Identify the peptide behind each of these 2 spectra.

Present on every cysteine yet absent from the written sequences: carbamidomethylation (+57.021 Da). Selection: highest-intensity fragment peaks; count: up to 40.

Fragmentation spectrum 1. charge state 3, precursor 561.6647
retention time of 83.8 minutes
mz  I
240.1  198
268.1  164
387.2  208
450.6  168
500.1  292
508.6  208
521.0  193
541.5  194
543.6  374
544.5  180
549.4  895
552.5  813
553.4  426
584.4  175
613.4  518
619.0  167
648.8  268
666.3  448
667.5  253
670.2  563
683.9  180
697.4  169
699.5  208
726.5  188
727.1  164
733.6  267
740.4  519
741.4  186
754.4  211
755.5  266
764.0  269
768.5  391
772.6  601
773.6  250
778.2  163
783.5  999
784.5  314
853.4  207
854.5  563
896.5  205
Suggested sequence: RDDLLGLKENVIIGK
Reliability: near certain
Theoretical neutral mass: 1681.9727 Da
Interpreted peaks: 783.5: b7 | 772.6: y7 | 670.2: b6 | 740.4: b13²⁺ | 613.4: b5 | 784.5: b7 iso1 | 500.1: b4 | 764.0: y14²⁺ | 648.8: y12²⁺ | 773.6: y7 iso1 | 387.2: b3 | 521.0: b9²⁺ | 683.9: b12²⁺

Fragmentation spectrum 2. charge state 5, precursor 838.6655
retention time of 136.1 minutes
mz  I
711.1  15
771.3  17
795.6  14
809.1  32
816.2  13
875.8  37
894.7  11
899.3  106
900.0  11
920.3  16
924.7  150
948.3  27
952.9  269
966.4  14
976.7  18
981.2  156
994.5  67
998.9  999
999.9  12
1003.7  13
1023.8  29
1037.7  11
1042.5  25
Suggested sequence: VVAILTGNGLKDPDTAISLLDNPIKPLPNDKDSIIDYIK
Reliability: very likely
Theoretical neutral mass: 4188.2933 Da
Interpreted peaks: 899.3: y24³⁺ | 994.5: b29³⁺ | 875.8: y23³⁺

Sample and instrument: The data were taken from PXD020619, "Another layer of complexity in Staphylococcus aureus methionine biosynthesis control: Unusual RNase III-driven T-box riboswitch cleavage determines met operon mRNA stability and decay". Biological source: Staphylococcus aureus subsp. aureus str. Newman. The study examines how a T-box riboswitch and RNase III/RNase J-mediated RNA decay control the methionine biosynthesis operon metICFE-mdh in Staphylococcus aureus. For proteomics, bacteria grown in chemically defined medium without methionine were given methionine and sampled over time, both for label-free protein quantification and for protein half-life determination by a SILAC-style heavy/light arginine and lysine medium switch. The protein sample was treated with trypsin for digestion. Ions fragmented via CID. Expect fragment mass errors of up to 0.5 m/z.